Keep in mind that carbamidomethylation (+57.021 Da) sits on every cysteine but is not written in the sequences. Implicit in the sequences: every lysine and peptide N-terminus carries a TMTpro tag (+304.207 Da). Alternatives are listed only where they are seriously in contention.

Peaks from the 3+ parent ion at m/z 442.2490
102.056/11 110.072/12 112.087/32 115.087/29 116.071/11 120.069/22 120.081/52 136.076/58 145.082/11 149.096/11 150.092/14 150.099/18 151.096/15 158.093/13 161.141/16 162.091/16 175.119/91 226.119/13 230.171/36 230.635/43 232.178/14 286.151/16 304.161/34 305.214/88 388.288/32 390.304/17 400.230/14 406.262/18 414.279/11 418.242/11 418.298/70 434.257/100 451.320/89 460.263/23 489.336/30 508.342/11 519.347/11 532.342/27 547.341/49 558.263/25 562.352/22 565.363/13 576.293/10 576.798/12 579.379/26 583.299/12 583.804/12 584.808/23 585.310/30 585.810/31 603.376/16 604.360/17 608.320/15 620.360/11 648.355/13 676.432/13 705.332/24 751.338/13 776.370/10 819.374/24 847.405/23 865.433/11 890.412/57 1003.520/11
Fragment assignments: immonium E at 102.06 | immonium R-NH3 at 112.09 | immonium F at 120.08 | y1-NH3 at 158.09 | y1 at 175.12 | y3²⁺ at 230.64 | y2-H2O at 286.15 | y2 at 304.16 | whole tag at 305.21 | a1 at 390.30 | b1 at 418.30 | y3 at 460.26 | b2 at 489.34 | y4-NH3 at 558.26 | b3 at 603.38 | y5-NH3 at 705.33 | y6-NH3 at 819.37 | y7-NH3 at 890.41
Assignment: LANFDRER
Estimated probability: 99%
Modifications: only the fixed ones; Formula: C51[13C]7H94N16[15N]2O17; Calculated monoisotopic mass: 1323.7220 Da; Error: +2.4 ppm; Share of listed intensity explained: 40%; Cleavages seen: 6 of 7; Precursor neutral mass: 1323.725 Da; Order not fixed by the main ion series: F4-D5

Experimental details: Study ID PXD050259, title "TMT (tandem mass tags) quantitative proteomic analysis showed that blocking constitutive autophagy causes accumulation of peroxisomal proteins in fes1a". Species sampled: Arabidopsis thaliana. Recorded for this sample: material: seedlings; medium: MS solid medium. Protein digestion was performed with trypsin. Acquisition: HCD on Q Exactive HF.